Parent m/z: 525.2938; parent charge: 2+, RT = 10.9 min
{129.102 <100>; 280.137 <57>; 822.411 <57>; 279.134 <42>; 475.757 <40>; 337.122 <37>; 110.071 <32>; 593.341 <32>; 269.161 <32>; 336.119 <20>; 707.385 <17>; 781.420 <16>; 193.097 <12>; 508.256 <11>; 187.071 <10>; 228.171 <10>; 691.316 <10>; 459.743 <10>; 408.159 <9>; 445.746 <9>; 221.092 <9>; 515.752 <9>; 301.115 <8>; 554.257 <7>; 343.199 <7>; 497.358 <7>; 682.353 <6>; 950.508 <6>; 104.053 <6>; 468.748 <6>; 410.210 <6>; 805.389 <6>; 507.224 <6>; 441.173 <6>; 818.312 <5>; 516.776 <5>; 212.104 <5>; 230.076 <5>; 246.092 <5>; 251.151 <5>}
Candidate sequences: {"VKDNPNIHL": 0.99}
Mods: none
Chemical formula: C46H76N14O14
Theoretical neutral mass: 1048.5665 Da
Share of listed intensity explained: 41%
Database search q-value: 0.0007
Residues whose order the peaks leave open: P5-I7
Explained peaks: 269.161 -> y2; 593.341 -> y5; 707.385 -> y6; 822.411 -> y7; 950.508 -> y8; 475.757 -> y8^2; 228.171 -> b2; 343.199 -> b3; 781.420 -> b7; 459.743 -> b8^2; 251.151 -> y2-H2O; 805.389 -> y7-NH3; 516.776 -> p-NH3^2; 441.173 -> internal DNPN; 110.071 -> Imm-H

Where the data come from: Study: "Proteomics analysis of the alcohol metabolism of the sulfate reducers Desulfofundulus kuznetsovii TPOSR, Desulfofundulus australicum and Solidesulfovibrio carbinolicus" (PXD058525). The sample: organism: Desulfofundulus kuznetsovii; strain: TPOSR; material: cells; genotype: wild type; treatment: electron donor: butanol; dose: 5 mM; medium: sulfate basal medium with cobalt and vitamin B12; time: mid-exponential phase; setting: 55 °C. Digestion of the proteins employed trypsin. Instrument = Orbitrap Exploris 480; fragmentation = HCD.